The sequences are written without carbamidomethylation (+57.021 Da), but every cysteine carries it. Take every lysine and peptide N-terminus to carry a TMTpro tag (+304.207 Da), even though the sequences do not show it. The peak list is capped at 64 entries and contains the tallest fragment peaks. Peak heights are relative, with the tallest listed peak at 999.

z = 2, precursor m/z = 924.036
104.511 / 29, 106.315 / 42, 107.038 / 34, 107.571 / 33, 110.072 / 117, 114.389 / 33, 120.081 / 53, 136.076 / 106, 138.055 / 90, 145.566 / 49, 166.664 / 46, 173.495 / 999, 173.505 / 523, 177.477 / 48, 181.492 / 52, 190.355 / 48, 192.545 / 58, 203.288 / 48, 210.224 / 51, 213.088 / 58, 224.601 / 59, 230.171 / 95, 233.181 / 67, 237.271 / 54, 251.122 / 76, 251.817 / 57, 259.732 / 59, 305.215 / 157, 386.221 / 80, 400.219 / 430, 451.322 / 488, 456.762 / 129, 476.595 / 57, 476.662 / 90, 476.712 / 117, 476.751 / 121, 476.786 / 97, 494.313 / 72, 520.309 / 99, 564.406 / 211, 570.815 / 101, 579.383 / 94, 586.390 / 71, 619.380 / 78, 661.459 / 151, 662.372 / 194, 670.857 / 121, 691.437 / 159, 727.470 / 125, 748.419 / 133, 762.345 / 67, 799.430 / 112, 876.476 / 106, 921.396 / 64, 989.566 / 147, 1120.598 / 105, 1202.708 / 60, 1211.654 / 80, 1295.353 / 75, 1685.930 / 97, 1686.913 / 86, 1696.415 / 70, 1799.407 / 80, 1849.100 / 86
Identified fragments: {"imm. Y": 136.076, "tag ion": 305.215, "y1": 451.322, "b3": 520.309, "y2": 564.406, "b4": 619.380, "y3": 727.470, "b5": 748.419, "b6": 876.476, "b7": 989.566, "b8": 1120.598, "y7-NH3": 1211.654}
Possible identities:
1) SAGVEQLMYIK - firm, 99%
PTMs: only the fixed ones
Monoisotopic mass: 1846.0520 Da
Bonds covered: 8 of 10
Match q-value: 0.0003

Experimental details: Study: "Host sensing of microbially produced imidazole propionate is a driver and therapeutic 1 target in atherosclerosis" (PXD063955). Sample source (organism): Mus musculus. The peptides result from digestion with trypsin. Instrument and fragmentation method: Orbitrap Fusion, HCD.